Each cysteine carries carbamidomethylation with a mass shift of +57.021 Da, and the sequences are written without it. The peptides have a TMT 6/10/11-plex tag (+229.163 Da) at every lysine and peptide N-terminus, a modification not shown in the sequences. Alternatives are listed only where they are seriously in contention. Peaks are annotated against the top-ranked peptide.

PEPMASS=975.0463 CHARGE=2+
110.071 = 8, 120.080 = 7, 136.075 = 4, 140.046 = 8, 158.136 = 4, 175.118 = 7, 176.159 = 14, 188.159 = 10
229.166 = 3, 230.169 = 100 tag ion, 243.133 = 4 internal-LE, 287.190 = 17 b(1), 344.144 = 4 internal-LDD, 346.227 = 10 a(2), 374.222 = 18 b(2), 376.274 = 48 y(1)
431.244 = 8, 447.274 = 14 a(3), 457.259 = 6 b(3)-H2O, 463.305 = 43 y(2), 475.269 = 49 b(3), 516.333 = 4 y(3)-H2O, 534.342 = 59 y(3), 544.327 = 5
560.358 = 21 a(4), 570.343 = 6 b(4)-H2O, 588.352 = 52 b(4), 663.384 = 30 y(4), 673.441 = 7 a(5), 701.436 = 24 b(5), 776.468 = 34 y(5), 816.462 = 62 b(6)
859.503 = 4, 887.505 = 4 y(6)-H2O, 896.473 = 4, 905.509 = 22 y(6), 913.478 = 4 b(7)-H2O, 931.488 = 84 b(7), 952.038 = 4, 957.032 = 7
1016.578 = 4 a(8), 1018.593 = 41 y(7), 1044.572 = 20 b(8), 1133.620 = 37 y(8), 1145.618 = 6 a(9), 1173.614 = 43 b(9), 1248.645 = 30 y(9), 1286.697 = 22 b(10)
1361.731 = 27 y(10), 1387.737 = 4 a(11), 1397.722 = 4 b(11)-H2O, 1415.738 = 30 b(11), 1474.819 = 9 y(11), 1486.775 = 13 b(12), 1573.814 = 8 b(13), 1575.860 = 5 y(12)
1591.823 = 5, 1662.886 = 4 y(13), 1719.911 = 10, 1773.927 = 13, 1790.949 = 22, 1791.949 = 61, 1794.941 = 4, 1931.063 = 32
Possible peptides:
- GSTILDDLELEASK [very high]
Mods: only the fixed ones
Mass error: +0.5 ppm
Cleavages seen: 13 of 13
Source protein: Cadherin domain-containing protein (NEMVEDRAFT_v1g167342, A7S7D3)
Protein positions: 790-803
Species: Nematostella vectensis

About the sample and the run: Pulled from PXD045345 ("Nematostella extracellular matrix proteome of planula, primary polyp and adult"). Sample species: Nematostella vectensis. Recorded for this sample: material: decellularized mesoglea (extracellular matrix). Proteolysis was carried out with trypsin. The instrument in this experiment was Q Exactive.